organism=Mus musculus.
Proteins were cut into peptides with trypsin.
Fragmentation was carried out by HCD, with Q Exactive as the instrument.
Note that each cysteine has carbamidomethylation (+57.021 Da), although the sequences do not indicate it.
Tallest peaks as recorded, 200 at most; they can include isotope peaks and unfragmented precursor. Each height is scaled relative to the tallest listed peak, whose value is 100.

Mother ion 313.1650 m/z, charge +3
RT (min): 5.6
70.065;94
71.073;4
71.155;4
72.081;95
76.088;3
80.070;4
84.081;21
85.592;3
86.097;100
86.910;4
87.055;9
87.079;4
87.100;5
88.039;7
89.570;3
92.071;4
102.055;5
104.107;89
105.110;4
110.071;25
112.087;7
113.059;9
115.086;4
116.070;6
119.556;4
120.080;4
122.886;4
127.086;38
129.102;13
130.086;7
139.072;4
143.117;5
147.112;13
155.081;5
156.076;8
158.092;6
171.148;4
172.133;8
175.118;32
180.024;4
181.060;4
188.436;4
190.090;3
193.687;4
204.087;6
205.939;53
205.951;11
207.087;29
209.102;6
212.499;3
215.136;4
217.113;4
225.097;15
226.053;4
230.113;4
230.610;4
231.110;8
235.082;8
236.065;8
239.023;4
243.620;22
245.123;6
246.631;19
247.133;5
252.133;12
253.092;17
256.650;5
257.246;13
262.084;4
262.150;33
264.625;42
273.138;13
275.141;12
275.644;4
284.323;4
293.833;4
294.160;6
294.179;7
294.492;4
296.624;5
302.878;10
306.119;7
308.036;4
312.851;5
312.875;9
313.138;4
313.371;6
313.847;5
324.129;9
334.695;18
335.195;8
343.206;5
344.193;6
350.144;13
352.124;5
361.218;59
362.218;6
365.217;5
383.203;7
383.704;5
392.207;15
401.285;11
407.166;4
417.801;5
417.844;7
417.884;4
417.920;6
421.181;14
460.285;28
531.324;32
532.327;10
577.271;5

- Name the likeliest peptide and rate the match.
  GPN[Deamidated]HAVVSR
Assignment confidence: 0.99

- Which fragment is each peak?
  72.081: immonium V | 70.065: immonium P | 361.218: y3 | 127.086: a2 | 262.150: y2 | 175.118: y1 | 531.324: y5 | 460.285: y4 | 110.071: immonium H | 334.695: y6^2 | 392.207: y7^2 | 421.181: int PN[Deamidated]HA | 350.144: int PN[Deamidated]H | 532.327: y5+i | 324.129: int N[Deamidated]HA | 335.195: y6^2+i | 383.203: y7-H2O^2 | 112.087: immonium R-NH3 | 362.218: y3+i | 294.160: y8^3 | 245.123: y2-NH3 | 158.092: y1-NH3 | 204.087: b4^2 | 344.193: y3-NH3 | 383.704: y7-H2O^2+i | 577.271: b6 | 155.081: b2 | 343.206: y3-H2O | 407.166: b4 | 294.492: y8^3+i